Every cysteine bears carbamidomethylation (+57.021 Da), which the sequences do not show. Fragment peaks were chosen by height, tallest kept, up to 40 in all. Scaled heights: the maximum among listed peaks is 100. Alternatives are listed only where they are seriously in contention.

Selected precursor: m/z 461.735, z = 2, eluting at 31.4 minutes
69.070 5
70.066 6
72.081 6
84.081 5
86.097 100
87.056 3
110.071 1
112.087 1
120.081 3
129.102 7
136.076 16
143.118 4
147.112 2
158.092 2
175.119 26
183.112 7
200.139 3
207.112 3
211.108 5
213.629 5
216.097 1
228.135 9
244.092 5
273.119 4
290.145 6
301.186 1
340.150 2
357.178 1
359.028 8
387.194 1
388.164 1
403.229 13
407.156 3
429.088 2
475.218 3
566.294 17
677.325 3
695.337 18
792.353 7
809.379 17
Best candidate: INEYIDR
Posterior probability: 99%
Other possibilities: nothing close
Modified residues: none
Molecular formula: C40H63N11O14
Theoretical neutral mass: 921.4556 Da
Matched intensity: 78%
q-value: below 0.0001
Residues the ladder does not order: none
Peak labels: 86.097 imm L/I | 87.056 imm N | 112.087 imm R-NH3 | 136.076 imm Y | 158.092 y1-NH3 | 175.119 y1 | 200.139 a2 | 211.108 b2-NH3 | 216.097 internal NE-CO | 228.135 b2 | 244.092 internal NE | 273.119 y2-NH3 | 290.145 y2 | 340.150 b3-NH3 | 357.178 b3 | 403.229 y3 | 407.156 internal NEY | 566.294 y4 | 677.325 y5-H2O | 695.337 y5 | 792.353 y6-NH3 | 809.379 y6

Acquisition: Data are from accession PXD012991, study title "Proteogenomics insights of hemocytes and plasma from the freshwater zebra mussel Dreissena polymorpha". Organism(s): Dreissena polymorpha. Digestion was done with trypsin. Instrument | Q Exactive.